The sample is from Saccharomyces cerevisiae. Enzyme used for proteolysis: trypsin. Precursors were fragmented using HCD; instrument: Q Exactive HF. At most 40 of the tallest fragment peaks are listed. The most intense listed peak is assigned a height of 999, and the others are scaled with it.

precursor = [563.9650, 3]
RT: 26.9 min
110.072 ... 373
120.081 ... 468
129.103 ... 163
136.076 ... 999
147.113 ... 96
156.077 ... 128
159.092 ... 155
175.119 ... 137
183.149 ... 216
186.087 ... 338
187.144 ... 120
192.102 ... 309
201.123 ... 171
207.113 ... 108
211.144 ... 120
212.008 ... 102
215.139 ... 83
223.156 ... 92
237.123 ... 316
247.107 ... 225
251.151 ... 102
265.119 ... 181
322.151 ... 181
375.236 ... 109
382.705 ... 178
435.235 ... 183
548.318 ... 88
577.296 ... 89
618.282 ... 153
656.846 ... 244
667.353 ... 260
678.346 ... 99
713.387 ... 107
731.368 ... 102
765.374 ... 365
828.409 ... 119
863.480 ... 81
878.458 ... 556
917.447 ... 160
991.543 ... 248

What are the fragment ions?
  175.12 y1
  375.24 y3
  577.30 y5
  678.35 y6
  765.37 y7
  878.46 y8
  991.54 y9
  656.85 y12^2+
  713.39 y13^2+
  265.12 b2
  247.11 b2-H2O
  237.12 a2
  183.15 int(LP-CO)
  187.14 int(TL-CO)
  201.12 int(IS)
  211.14 int(LP)
  215.14 int(TL)
  223.16 int(HI-CO)
  251.15 int(HI)
  322.15 int(PSH)
  435.24 int(LPSH)
  548.32 int(PSHII)
  110.07 Imm-H
  136.08 Imm-Y

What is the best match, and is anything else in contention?
YTLPSHIISTSDVTR
Est. probability: 0.99
Also possible: none